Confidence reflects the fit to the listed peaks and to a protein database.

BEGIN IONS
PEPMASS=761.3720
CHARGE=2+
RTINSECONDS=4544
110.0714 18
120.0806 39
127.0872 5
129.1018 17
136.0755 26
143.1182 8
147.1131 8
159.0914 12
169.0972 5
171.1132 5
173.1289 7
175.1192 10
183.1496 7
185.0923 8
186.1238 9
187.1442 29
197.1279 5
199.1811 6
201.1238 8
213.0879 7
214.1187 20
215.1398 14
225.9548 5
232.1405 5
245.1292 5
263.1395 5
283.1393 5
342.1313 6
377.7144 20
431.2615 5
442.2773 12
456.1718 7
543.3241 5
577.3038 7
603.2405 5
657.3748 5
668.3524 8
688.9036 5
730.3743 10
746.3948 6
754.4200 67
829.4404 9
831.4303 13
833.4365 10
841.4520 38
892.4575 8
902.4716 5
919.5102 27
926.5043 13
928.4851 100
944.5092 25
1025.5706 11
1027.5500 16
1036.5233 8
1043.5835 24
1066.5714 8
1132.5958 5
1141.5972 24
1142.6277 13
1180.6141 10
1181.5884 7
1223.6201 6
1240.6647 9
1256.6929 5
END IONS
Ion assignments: 120.0806 is imm(F), 129.1018 is y1-H2O, 147.1131 is y1, 185.0923 is a2, 213.0879 is b2, 342.1313 is b3, 431.2615 is y4, 456.1718 is b4, 603.2405 is b5, 902.4716 is y8-NH3, 919.5102 is y8, 1066.5714 is y9, 1180.6141 is y10
Best candidate: DPENFPFMLLGNK
Probability: 99%
Close rivals: none
Formula: C70H104N16O20S
Error: -2.6 ppm
Bonds covered: 6 of 12
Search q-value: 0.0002
Measured neutral mass: 1520.729 Da
Residues whose order the peaks leave open: D1-P2, P6-L9, L10-N12
Probably mixed in: TLGPLADYLVVNVSSPNTPGLR [z=3] - 175.1192 is y1, 215.1398 is b2, 442.2773 is y4, 543.3241 is y5, 754.4200 is y7, 831.4303 is b8, 841.4520 is y8, 928.4851 is y9, 944.5092 is b9, 1027.5500 is y10, 1043.5835 is b10, 1141.5972 is y11, 1240.6647 is y12, 1256.6929 is b12

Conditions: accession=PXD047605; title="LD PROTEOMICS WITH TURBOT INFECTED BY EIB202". The sample was prepared from Scophthalmus maximus. The sample: material: liver lipid droplets; time: 48 hours post-injection; treatment: PBS injection (control). Protease for the digest: trypsin. The instrument was Q Exactive HF, and the fragmentation method was HCD.